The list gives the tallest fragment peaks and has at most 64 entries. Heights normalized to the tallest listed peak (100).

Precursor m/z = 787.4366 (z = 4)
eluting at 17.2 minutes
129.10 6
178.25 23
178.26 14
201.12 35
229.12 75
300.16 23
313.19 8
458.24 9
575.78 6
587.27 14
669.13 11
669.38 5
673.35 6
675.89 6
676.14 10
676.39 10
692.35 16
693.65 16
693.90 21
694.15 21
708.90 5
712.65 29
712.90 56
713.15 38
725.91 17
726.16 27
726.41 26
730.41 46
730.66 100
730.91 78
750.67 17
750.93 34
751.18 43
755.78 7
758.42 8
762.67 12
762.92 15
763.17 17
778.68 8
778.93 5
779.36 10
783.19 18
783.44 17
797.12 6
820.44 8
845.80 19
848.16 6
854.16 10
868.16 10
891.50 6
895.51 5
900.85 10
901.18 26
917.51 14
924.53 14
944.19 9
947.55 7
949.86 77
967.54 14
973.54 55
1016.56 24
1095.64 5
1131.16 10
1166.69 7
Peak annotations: 587.27 = y5, 947.55 = y16(2+), 845.80 = y22(3+), 917.51 = y24(3+), 949.86 = y25(3+), 712.65 = y25(4+), 973.54 = y26(3+), 730.41 = y26(4+), 1016.56 = y27(3+), 762.67 = y27(4+), 229.12 = b2, 300.16 = b3, 854.16 = b23(3+), 967.54 = b26(3+), 201.12 = a2, 783.19 = p-17(4+), 313.19 = internal-PSK, 712.90 = y25(4+) M+1, 713.15 = y25(4+) M+2, 730.66 = y26(4+) M+1, 730.91 = y26(4+) M+2, 762.92 = y27(4+) M+1, 763.17 = y27(4+) M+2, 783.44 = p-17(4+) M+1
Candidates:
1. VEAPSKPARTSEPQLKRQKKTKAPQDVE [high]
Mods: none; Calculated mass: 3145.7208 Da; Precursor mass error: -1.1 ppm; Explained intensity: 61%; Protein: Uncharacterized protein C11orf98 (C11orf98, E9PRG8); Position in protein: 88-115; Species: Homo sapiens

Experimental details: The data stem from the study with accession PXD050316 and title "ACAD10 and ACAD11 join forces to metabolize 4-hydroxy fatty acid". Species of origin: Homo sapiens. Recorded for this sample: material: cell lysate affinity pull-down; extract: anti-HA pull-down. The proteins were cleaved with Glu-C. Spectra from Orbitrap Fusion Lumos, fragmentation method HCD.